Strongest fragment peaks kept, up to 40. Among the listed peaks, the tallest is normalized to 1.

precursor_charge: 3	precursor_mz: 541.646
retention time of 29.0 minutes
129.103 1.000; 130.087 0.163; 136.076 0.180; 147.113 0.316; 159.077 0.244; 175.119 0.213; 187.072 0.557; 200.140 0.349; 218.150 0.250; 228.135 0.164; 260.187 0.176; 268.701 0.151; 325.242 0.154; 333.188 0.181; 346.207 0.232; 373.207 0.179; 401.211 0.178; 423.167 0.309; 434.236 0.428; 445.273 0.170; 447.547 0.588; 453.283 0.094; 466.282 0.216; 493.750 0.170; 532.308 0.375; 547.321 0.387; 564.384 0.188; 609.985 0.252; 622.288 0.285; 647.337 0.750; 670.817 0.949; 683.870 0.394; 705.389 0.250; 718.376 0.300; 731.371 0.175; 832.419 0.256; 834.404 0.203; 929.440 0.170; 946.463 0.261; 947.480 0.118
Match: KKPPLLNNADSVQAK (99%)
Chemical formula: C71H123N21O22 | Calculated mass: 1621.9152 Da | Intensity explained: 51% | Source protein: Poly [ADP-ribose] polymerase 1 (PARP1, P09874) | Protein's organism: Homo sapiens | Measured neutral mass: 1621.916 Da | Order taken from the database: P3-L5, S11-V12
Peaks accounted for:
y1 147.11
y2 218.15
y3 346.21
y5 532.31
y6 647.34
y7 718.38
y8 832.42
y9 946.46
y13²⁺ 683.87
b2²⁺ 129.10
b5 564.38
b8²⁺ 453.28
y1-NH3 130.09
y2-H2O 200.14
y9-NH3 929.44
AD-CO internal 159.08
AD internal 187.07
LN internal 228.14

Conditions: The sample originates from Homo sapiens. The sample: method: label-free. How were the ions fragmented? By HCD.